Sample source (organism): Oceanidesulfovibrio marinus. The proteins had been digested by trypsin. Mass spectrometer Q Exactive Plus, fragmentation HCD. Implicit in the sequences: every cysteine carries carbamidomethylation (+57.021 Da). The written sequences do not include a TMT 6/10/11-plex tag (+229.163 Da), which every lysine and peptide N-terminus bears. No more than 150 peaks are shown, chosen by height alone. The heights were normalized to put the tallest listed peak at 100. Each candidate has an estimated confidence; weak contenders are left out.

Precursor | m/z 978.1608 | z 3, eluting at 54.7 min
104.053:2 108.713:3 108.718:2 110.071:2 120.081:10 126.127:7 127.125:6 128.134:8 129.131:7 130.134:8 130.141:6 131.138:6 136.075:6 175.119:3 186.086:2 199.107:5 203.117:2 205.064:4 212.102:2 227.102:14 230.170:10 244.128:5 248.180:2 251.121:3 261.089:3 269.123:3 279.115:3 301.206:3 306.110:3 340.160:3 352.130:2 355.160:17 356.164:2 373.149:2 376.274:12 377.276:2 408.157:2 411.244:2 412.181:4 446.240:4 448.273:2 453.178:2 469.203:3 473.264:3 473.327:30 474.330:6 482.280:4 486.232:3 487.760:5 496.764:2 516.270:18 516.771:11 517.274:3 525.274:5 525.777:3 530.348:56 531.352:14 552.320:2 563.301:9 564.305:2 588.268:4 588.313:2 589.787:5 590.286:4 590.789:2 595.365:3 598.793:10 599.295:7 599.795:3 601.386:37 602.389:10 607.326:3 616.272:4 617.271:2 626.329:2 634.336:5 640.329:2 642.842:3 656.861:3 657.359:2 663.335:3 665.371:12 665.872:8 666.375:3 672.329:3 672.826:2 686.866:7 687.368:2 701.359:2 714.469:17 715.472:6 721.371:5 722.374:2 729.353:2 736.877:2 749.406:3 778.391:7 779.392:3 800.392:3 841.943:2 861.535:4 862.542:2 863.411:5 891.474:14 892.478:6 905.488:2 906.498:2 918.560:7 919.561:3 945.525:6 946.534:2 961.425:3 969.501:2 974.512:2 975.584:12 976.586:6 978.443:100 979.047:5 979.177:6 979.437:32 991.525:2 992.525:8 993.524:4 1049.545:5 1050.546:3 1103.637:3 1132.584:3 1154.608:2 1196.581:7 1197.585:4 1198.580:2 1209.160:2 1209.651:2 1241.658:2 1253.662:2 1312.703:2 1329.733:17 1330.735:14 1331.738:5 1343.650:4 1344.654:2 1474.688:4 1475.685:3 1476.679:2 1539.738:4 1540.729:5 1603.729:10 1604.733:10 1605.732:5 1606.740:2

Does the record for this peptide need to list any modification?
Yes. Reportable: oxidation on M10.

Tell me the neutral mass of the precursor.
It comes to 2931.461 Da, via (m/z − 1.00728) × 3.

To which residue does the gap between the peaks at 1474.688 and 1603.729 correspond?
The difference is 129.041, which corresponds to glutamate (E), residue mass 129.043.

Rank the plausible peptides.
- AFDASGLTGM(ox)FMEPEQGGFLAGPK, almost certain

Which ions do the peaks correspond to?
530.348 -> y3; 601.386 -> y4; 473.327 -> y2; 714.469 -> y5; 355.160 -> PEQ internal; 1329.733 -> y11; 531.352 -> y3 isotope; 1330.735 -> y11 isotope; 891.474 -> b7; 227.102 -> EP internal; 665.371 -> y11^2+; 975.584 -> y8; 376.274 -> y1; 230.170 -> cleaved tag; 1603.729 -> b13; 1604.733 -> b13 isotope; 120.081 -> imm(F); 602.389 -> y4 isotope; 563.301 -> b3; 665.872 -> y11^2+ isotope; 130.134 -> tag reporter; 128.134 -> tag reporter; 992.525 -> b8; 778.391 -> b6; 918.560 -> y7; 129.131 -> tag reporter; 1196.581 -> b10; 126.127 -> tag reporter; 130.141 -> tag reporter; 976.586 -> y8 isotope; 474.330 -> y2 isotope; 131.138 -> tag reporter; 715.472 -> y5 isotope; 127.125 -> tag reporter; 892.478 -> b7 isotope; 721.371 -> b5; 1605.732 -> b13 2nd isotope; 634.336 -> b4; 199.107 -> EP-28 internal; 1331.738 -> y11 2nd isotope; 1049.545 -> b9; 1540.729 -> b13-64 isotope; 861.535 -> y6; 1197.585 -> b10 isotope; 993.524 -> b8 isotope; 1539.738 -> b13-64; 412.181 -> PEQG internal; 1343.650 -> b11; 616.272 -> PEQGGF internal; 205.064 -> GM(ox) internal; 1474.688 -> b12; 1132.584 -> b10-64; 251.121 -> FM-28 internal; 261.089 -> ME internal; 1103.637 -> y9; 666.375 -> y11^2+ 2nd isotope; 1475.685 -> b12 isotope; 279.115 -> FM internal; 919.561 -> y7 isotope; 1050.546 -> b9 isotope; 656.861 -> y11-17^2+; 779.392 -> b6 isotope; 306.110 -> TGM(ox) internal; 469.203 -> PEQGG internal; 301.206 -> b1; 1344.654 -> b11 isotope; 356.164 -> PEQ internal isotope; 974.512 -> b8-18; 722.374 -> b5 isotope; 1606.740 -> b13 3rd isotope; 552.320 -> y9^2+; 564.305 -> b3 isotope; 862.542 -> y6 isotope; 617.271 -> PEQGGF internal isotope; 352.130 -> GM(ox)F internal; 657.359 -> y11-17^2+ isotope; 1312.703 -> y11-17; 448.273 -> b2; 104.053 -> imm(M); 377.276 -> y1 isotope; 1198.580 -> b10 2nd isotope; 1476.679 -> b12 2nd isotope; 408.157 -> FME internal; 186.086 -> QG internal; 453.178 -> TGM(ox)F internal

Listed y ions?
y1, y2, y3, y4, y5, y6, y7, y8, y9 and y11.

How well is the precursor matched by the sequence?
Since the calculated m/z is 978.1590, the error works out to +1.8 ppm.

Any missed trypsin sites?
None.